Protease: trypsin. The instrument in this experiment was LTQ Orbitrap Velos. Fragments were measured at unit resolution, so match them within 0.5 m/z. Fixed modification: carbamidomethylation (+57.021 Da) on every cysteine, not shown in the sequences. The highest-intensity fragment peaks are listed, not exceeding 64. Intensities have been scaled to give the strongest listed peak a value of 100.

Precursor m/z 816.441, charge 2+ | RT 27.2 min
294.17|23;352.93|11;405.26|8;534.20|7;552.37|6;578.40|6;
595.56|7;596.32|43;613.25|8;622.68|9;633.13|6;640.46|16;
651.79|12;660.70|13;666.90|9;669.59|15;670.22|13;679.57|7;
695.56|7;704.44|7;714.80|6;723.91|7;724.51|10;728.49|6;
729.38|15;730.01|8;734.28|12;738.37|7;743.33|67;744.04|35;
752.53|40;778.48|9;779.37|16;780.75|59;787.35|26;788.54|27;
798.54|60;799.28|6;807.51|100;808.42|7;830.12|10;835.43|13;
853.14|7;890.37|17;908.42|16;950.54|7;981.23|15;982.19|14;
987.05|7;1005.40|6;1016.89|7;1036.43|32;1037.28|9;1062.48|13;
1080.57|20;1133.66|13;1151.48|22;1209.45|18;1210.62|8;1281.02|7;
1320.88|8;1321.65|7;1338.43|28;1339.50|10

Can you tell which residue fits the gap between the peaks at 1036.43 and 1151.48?
Spacing 115.05 -> aspartate (D), residue mass 115.03.

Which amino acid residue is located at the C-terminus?
The residue is lysine (K).

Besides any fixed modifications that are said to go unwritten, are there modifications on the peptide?
Yes. On the peptide: cyclisation to pyroglutamate on the N-terminus.

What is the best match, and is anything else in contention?
[-17.0265]-QLQKDKEKVEEFK - 99%

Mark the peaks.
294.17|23 [y2];352.93|11 [b3];405.26|8 [y3-H2O];534.20|7 [y4-H2O];552.37|6 [y4];578.40|6 [b5-H2O];
595.56|7 [none];596.32|43 [b5];613.25|8 [none];622.68|9 [none];633.13|6 [y5-H2O];640.46|16 [y10++];
651.79|12 [none];660.70|13 [none];666.90|9 [none];669.59|15 [none];670.22|13 [none];679.57|7 [none];
695.56|7 [none];704.44|7 [y11++];714.80|6 [none];723.91|7 [none];724.51|10 [b6];728.49|6 [none];
729.38|15 [none];730.01|8 [none];734.28|12 [none];738.37|7 [none];743.33|67 [b12++];744.04|35 [none];
752.53|40 [none];778.48|9 [none];779.37|16 [y6];780.75|59 [none];787.35|26 [none];788.54|27 [none];
798.54|60 [none];799.28|6 [none];807.51|100 [precursor-H2O++];808.42|7 [none];830.12|10 [none];835.43|13 [b7-H2O];
853.14|7 [none];890.37|17 [y7-H2O];908.42|16 [y7];950.54|7 [none];981.23|15 [b8];982.19|14 [none];
987.05|7 [none];1005.40|6 [none];1016.89|7 [none];1036.43|32 [y8];1037.28|9 [y8 isotope];1062.48|13 [b9-H2O];
1080.57|20 [b9];1133.66|13 [none];1151.48|22 [y9];1209.45|18 [b10];1210.62|8 [b10 isotope];1281.02|7 [none];
1320.88|8 [none];1321.65|7 [none];1338.43|28 [b11];1339.50|10 [b11 isotope]